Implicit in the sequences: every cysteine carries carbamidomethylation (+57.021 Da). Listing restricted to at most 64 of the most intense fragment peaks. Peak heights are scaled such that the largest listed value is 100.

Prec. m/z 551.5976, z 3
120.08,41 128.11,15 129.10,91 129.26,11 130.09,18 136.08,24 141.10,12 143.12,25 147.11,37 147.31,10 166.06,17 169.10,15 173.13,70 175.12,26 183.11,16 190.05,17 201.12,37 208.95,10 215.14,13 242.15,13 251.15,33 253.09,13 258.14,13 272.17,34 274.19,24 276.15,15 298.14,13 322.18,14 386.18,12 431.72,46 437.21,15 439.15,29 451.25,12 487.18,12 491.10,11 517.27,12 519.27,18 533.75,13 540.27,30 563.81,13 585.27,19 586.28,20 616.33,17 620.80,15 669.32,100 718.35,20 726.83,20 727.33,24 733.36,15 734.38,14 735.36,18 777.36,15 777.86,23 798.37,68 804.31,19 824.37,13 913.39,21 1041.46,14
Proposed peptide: VTDPAKQDPDYFEK, confident, 99%
Modifications: none
Monoisotopic mass: 1651.7730 Da
Mass error: -1.2 ppm
Explained intensity: 57%
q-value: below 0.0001
Order taken from the database: P9-D10, Y11-F12
Identified fragments: 147.11 = y1; 276.15 = y2; 586.28 = y4; 798.37 = y6; 913.39 = y7; 1041.46 = y8; 585.27 = y9^2+; 620.80 = y10^2+; 669.32 = y11^2+; 726.83 = y12^2+; 777.36 = y13^2+; 201.12 = b2; 129.10 = y1-H2O; 130.09 = y1-NH3; 258.14 = y2-H2O; 183.11 = b2-H2O; 298.14 = b3-H2O; 173.13 = a2; 141.10 = internal PA-CO; 169.10 = internal PA; 540.27 = internal PAKQD; 120.08 = immonium F; 136.08 = immonium Y; 727.33 = y12^2+ 13C; 777.86 = y13^2+ 13C

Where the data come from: The sample was taken from Caenorhabditis elegans. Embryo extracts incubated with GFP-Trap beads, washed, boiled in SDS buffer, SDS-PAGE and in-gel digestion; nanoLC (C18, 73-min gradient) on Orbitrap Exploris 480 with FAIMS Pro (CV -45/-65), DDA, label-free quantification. The sample was digested using trypsin. Note that the data were acquired on Orbitrap Exploris 480 with HCD fragmentation.